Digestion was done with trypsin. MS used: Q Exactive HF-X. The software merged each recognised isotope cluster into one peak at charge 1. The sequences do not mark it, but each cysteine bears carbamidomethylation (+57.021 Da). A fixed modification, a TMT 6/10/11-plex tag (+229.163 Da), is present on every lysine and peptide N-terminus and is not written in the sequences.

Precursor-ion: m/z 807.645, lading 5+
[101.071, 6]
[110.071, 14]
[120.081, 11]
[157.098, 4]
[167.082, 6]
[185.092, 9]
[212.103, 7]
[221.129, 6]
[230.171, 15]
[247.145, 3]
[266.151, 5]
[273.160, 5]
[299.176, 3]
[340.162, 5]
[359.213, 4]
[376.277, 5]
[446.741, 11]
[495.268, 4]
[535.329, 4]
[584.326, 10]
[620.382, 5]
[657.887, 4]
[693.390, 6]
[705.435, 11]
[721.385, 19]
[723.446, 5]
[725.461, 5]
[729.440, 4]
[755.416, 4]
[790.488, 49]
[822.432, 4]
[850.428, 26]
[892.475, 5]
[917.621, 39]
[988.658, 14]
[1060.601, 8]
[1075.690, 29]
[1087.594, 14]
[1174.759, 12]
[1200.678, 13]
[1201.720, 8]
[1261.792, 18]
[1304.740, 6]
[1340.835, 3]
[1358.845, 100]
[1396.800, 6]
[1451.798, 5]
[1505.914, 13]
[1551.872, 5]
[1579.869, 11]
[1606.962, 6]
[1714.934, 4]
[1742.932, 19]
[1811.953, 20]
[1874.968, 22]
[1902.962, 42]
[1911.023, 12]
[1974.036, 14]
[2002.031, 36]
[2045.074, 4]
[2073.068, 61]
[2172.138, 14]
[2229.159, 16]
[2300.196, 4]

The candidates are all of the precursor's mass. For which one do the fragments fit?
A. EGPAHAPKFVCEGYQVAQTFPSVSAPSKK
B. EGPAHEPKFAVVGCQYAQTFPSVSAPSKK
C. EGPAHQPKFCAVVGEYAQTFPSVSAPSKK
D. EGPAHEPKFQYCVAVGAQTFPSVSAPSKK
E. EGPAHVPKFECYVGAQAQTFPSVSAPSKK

Answer: D
The b and y ions that match come to 15 for A, 17 for B, 14 for C, 23 for D and 14 for E.

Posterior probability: 0.99
Peak assignments: {"y1 +K": 376.28, "y4 +PSK": 917.62, "y5 +A": 988.66, "y6 +S": 1075.69, "y7 +V": 1174.76, "y8 +S": 1261.79, "y9 +P": 1358.85, "y10 +F": 1505.91, "y11 +T": 1606.96, "b1 +E": 359.21, "b4 +GPA": 584.33, "b5 +H": 721.39, "b6 +E": 850.43, "b8 +PK": 1304.74, "b9 +F": 1451.80, "b10 +Q": 1579.87, "b11 +Y": 1742.93, "b12 +C": 1902.96, "b13 +V": 2002.03, "b14 +A": 2073.07, "b15 +V": 2172.14, "b16 +G": 2229.16, "b17 +A": 2300.20, "y9-H2O": 1340.84, "a5": 693.39, "a6": 822.43, "a10": 1551.87, "a11": 1714.93, "a12": 1874.97, "a13": 1974.04, "a14": 2045.07, "internal-VG": 157.10, "internal-PS-H2O": 167.08, "internal-PS": 185.09, "Q immonium": 101.07, "H immonium": 110.07, "F immonium": 120.08, "intact tag": 230.17}